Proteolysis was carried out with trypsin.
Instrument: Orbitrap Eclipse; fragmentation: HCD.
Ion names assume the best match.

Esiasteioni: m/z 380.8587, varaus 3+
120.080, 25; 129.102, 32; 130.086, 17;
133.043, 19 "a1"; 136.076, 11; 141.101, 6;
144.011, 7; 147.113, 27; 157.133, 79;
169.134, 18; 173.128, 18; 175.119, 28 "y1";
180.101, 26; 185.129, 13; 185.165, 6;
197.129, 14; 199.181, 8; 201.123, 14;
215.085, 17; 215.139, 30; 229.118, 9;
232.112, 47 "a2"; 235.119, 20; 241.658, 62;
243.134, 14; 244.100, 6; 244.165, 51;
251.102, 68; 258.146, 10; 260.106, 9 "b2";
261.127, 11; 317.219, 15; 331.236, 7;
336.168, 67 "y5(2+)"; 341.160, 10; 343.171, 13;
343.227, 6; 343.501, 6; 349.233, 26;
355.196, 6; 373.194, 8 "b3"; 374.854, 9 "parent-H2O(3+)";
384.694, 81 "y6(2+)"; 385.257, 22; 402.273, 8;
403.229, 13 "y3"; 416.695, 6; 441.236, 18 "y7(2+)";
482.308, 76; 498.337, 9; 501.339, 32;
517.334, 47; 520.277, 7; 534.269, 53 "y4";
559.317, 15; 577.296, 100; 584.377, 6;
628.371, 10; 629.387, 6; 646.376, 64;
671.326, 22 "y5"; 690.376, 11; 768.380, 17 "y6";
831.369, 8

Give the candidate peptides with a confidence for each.
C[Carbamidomethyl]VLPHMVER (very high, 99%)

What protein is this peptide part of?
Dehydrogenase/reductase 7 (LOC100752553, G3IAP8), residues 172 to 180 (not unique: other genes encoding it, 1).

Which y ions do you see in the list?
y1, y3, y4, y5, y6 and y7.